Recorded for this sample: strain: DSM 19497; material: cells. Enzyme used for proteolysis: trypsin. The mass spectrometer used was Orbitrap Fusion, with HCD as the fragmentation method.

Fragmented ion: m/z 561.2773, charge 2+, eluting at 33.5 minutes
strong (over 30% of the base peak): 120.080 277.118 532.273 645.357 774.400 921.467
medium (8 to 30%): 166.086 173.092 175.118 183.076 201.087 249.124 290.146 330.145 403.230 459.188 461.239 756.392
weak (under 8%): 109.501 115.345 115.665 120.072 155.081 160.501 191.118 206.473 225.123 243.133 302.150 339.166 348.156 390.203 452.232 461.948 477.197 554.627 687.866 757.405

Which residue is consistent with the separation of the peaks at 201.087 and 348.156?
A residue mass of 147.068, that of phenylalanine (F), matches the observed gap of 147.069.

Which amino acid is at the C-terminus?
It is arginine (R).

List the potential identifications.
Q[Deamidated]AFELEIDR
Confidence in the match: 0.99
Close rivals: none in contention

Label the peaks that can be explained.
175.118 = y1 | 290.146 = y2 | 403.230 = y3 | 532.273 = y4 | 645.357 = y5 | 774.400 = y6 | 921.467 = y7 | 461.239 = y7^2 | 201.087 = b2 | 348.156 = b3 | 477.197 = b4 | 756.392 = y6-H2O | 452.232 = y7-H2O^2 | 183.076 = b2-H2O | 330.145 = b3-H2O | 459.188 = b4-H2O | 173.092 = a2 | 225.123 = int EL-H2O | 243.133 = int EL | 249.124 = int FE-CO | 277.118 = int FE | 390.203 = int FEL | 120.080 = imm. F

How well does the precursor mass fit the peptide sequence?
The computed m/z is 561.2773; the error is therefore 0.0 ppm.

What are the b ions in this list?
b2, b3 and b4.

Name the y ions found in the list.
y1, y2, y3, y4, y5, y6 and y7.